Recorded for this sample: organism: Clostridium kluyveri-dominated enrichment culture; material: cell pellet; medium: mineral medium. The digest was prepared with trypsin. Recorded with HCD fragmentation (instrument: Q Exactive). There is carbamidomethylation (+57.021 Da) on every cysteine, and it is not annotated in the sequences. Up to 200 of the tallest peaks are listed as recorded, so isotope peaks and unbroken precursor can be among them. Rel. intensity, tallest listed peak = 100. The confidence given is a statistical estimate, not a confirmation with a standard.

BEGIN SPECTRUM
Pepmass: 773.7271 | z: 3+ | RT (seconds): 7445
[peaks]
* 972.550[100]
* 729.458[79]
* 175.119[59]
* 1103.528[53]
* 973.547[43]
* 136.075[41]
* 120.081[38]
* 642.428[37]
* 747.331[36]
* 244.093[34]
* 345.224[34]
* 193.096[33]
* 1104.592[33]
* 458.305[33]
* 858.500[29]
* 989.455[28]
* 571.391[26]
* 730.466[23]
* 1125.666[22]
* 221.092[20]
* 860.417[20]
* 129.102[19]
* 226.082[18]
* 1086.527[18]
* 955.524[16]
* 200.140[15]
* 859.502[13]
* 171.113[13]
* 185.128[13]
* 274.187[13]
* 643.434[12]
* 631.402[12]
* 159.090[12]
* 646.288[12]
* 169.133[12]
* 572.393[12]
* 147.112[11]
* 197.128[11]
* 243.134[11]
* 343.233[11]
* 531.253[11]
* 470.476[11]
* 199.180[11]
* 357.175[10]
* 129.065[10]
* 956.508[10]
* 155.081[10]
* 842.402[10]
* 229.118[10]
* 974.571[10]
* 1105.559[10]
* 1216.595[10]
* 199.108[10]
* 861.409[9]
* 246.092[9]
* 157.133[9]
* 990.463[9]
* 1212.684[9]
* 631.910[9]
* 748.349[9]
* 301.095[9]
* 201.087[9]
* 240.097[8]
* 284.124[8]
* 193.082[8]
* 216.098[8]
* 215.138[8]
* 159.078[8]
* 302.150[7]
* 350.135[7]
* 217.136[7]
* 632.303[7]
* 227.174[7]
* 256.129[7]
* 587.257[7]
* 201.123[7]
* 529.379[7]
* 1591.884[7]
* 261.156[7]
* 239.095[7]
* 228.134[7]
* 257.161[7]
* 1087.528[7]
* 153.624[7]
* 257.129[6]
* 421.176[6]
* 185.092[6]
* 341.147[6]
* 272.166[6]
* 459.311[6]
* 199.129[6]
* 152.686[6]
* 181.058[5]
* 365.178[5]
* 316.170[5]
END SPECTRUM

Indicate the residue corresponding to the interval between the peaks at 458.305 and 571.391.
Spacing 113.086 -> leucine or isoleucine (L/I), residue mass 113.084.

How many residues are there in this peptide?
22 amino acid residues.

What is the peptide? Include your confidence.
TPGFTGADLENLMNESALLAVR
Conf.: 0.99

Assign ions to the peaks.
120.081,F immonium
129.065,int(GA)
155.081,int(PG)
157.133,int(AL-CO)
159.078,int(TG)
171.113,a2
175.119,y1
185.128,int(AL)
199.108,b2
199.180,int(LL-CO)
201.123,int(DL-CO)
215.138,int(LE-CO)
216.098,int(EN-CO)
226.082,int(EN-H2O)
227.174,int(LL)
228.134,a3
229.118,int(DL)
243.134,int(LE)
244.093,int(EN)
246.092,int(MN)
256.129,b3
257.161,y2-NH3
274.187,y2
302.150,int(PGF)
345.224,y3
357.175,int(LEN)
458.305,y4
459.311,y4 13C
531.253,int(PGFTGA)
571.391,y5
572.393,y5 13C
632.303,b7
642.428,y6
643.434,y6 13C
729.458,y7
730.466,y7 13C
747.331,b8
842.402,b9-H2O
858.500,y8
859.502,y8 13C
860.417,b9
955.524,y9-NH3
972.550,y9
973.547,y9 13C
989.455,b10
990.463,b10 13C
1216.595,b12

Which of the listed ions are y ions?
y1, y2, y3, y4, y5, y6, y7, y8 and y9.